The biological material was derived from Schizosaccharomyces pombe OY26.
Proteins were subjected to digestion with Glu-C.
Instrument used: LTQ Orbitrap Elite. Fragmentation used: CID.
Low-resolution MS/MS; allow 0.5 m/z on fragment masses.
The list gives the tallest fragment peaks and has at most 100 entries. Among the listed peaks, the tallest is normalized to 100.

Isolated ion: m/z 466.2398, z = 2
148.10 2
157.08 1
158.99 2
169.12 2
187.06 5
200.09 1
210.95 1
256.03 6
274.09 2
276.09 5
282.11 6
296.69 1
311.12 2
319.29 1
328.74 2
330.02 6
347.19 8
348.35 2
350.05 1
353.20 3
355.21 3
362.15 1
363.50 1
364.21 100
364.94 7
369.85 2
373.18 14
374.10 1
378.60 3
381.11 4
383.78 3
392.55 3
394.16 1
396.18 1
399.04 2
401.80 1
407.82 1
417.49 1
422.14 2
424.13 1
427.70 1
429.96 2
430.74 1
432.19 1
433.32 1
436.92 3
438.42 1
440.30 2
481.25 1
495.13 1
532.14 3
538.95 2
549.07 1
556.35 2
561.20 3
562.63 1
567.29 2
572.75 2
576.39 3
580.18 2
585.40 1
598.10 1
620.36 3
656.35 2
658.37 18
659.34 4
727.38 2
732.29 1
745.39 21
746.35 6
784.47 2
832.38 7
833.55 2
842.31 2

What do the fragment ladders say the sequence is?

Given a precursor m/z of 466.2398 and a charge of 2+, the neutral mass equals 930.465 Da.

y series, C-terminal residue first, counted from water plus a proton (19.018):
y1 148.10: +129.08 = E
y2 276.09: +127.99 = K/Q
y3 347.19: +71.10 = A
y5 561.20: +214.01 = possibly D + V, or L/I + T
y6 658.37: +97.17 = P
y7 745.39: +87.02 = S
y8 832.38: +86.99 = S
Last y ion to whole peptide (MH+): 99.09 = V

Sequence with mass gaps: VSSP[gap 214.01]A(K/Q)E.

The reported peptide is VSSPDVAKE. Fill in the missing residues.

- DV: calculated 214.095, observed 214.01
Whole peptide: calculated 930.466 Da, measured 930.465.

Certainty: 99%
Interpreted peaks:
y1: 148.10
b2-H2O: 169.12
b2: 187.06
b3-H2O: 256.03
y2: 276.09
y3: 347.19
b4-H2O: 353.20
y7-H2O++: 364.21
y7++: 373.18
y5: 561.20
y6: 658.37
y6 isotope: 659.34
y7: 745.39
y7 isotope: 746.35
y8: 832.38
y8 isotope: 833.55